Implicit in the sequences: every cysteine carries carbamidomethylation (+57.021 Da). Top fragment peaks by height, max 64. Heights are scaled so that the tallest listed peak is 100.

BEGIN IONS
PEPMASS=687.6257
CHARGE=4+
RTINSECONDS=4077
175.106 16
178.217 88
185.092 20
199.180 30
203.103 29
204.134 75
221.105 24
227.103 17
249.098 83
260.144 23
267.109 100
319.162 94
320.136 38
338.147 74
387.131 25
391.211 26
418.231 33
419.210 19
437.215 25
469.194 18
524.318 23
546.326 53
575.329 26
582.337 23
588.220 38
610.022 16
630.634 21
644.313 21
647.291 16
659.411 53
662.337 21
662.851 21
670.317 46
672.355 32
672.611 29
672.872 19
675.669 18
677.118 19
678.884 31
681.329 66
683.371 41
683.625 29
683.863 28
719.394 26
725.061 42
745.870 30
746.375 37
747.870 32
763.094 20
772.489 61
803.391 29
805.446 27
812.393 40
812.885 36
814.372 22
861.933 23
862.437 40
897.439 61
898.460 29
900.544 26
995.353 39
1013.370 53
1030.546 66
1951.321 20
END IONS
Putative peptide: TTMKIIPFNRLTIGEGQQHHLGGAK (prob. 90%)
Formula: C121H199N37O34S | Monoisotopic mass: 2746.4701 Da | Precursor error: +1.3 ppm | Explained intensity: 15% | Precursor neutral mass: 2746.474 Da | Order taken from the database: K4-I5, P7-Q18, H20-K25
Matched peaks:
582.34 → y6
719.39 → y7
1030.55 → y19^2
725.06 → y20^3
805.45 → y22^3
203.10 → b2
575.33 → b5
185.09 → b2-H2O
175.11 → a2
683.37 → precursor-NH3^4
683.63 → precursor-NH3^4 M+1

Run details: The sample comes from Macaca mulatta. Experimental condition: material: depleted plasma; health: cortical injury of primary motor cortex; time: 14 days after injury (before second infusion). Cleavage enzyme: trypsin. Mass spectrometer Orbitrap Fusion Lumos, fragmentation HCD.